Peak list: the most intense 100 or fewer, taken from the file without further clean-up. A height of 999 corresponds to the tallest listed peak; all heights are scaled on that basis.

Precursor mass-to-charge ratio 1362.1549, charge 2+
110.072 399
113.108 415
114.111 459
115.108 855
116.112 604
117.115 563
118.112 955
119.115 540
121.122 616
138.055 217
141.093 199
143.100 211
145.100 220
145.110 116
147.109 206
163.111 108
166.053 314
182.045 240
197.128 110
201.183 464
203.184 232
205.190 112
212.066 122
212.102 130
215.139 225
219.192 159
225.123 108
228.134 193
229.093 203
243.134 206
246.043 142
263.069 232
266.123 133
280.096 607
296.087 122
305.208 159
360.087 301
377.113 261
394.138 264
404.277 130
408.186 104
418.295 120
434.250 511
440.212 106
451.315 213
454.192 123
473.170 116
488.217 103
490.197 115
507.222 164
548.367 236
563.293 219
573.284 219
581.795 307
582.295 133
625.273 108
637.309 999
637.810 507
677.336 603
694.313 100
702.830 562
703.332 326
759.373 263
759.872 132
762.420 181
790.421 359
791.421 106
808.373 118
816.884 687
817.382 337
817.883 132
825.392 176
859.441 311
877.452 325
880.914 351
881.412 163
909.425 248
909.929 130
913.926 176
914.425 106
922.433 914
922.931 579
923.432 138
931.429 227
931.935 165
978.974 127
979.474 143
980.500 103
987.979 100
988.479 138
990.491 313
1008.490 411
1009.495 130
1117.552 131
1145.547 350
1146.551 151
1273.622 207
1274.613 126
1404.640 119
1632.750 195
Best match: [iTRAQ8plex]-EENLSMHQMLDQTLLELNNM[Oxidation] (prob. 99%)
Precursor mass error: +1.2 ppm | Share of listed intensity explained: 67% | Bond coverage: 18 of 19 | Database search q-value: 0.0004 | Order not fixed by the main ion series: L15-E16
Peak assignments:
- y1, 166.053
- y2, 280.096
- y3, 394.138
- y4, 507.222
- b1, 434.250
- b2, 563.293
- b3, 677.336
- b4, 790.421
- b5, 877.452
- b6, 1008.490
- b7, 1145.547
- b8, 1273.622
- b9, 1404.640
- b10++, 759.373
- b11, 1632.750
- b11++, 816.884
- b12++, 880.914
- b13++, 931.429
- b14++, 987.979
- y2-NH3, 263.069
- y3-NH3, 377.113
- y4-NH3, 490.197
- b5-H2O, 859.441
- b6-H2O, 990.491
- b11-NH3++, 808.373
- b13-H2O++, 922.433
- b14-H2O++, 978.974
- a6, 980.500
- a7, 1117.552
- int(TL-H2O), 197.128
- int(TL), 215.139
- int(LE-H2O), 225.123
- int(NL), 228.134
- int(NN), 229.093
- int(LE), 243.134
- int(HQ), 266.123
- int(QMLD), 488.217
- imm(H), 110.072
- cleaved tag, 305.208
- reporter ion, 113.108
- reporter ion, 114.111
- reporter ion, 115.108
- reporter ion, 116.112
- reporter ion, 117.115
- reporter ion, 118.112
- reporter ion, 119.115
- reporter ion, 121.122
- b10++ 13C, 759.872
- b4 13C, 791.421
- b11++ 13C, 817.382
- b11++ 13C2, 817.883
- b12++ 13C, 881.412
- b13-H2O++ 13C, 922.931
- b13-H2O++ 13C2, 923.432
- b13++ 13C, 931.935
- b14-H2O++ 13C, 979.474
- b14++ 13C, 988.479
- b6 13C, 1009.495
- b7 13C, 1146.551

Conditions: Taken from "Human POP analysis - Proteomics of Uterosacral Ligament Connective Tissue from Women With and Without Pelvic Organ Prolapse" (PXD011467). Source organism: Homo sapiens. Recorded for this sample: material: uterosacral ligament connective tissue. Digestion: trypsin. The measurements were made on Q Exactive.